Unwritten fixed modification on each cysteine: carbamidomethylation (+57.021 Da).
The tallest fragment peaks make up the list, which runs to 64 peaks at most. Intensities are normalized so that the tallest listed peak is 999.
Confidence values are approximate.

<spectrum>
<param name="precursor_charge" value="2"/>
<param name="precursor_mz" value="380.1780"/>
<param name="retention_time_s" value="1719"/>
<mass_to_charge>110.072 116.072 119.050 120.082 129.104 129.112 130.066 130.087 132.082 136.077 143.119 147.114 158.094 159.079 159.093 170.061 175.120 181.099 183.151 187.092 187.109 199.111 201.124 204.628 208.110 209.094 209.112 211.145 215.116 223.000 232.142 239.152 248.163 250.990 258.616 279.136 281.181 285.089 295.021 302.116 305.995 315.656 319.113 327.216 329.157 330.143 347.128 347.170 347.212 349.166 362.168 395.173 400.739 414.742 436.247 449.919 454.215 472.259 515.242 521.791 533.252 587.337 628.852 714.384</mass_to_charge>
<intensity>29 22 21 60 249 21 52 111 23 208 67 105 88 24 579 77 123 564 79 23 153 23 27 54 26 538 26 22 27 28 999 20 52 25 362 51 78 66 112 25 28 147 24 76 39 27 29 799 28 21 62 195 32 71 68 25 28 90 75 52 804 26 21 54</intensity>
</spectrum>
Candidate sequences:
- EPWDGR | 0.99
Modified residues: none | Theoretical neutral mass: 758.3348 Da | Precursor error: +8.8 ppm | Backbone bonds with an ion: 5 of 5 | From protein: Protein disulfide-isomerase A6 (PDIA6, Q15084) | Location: 410-415 | Stretches of unproven order: none
Marked peaks: 158.094: y1-NH3 | 159.093: immonium W | 175.120: y1 | 199.111: a2 | 209.094: b2-H2O | 215.116: y2-NH3 | 232.142: y2 | 258.616: y4-NH3++ | 302.116: internal-WD | 315.656: y5++ | 329.157: y3-H2O | 330.143: y3-NH3 | 347.170: y3 | 395.173: b3-H2O | 515.242: y4-H2O | 533.252: y4

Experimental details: The sample was taken from Homo sapiens. Digested with trypsin. How were the ions fragmented? By HCD.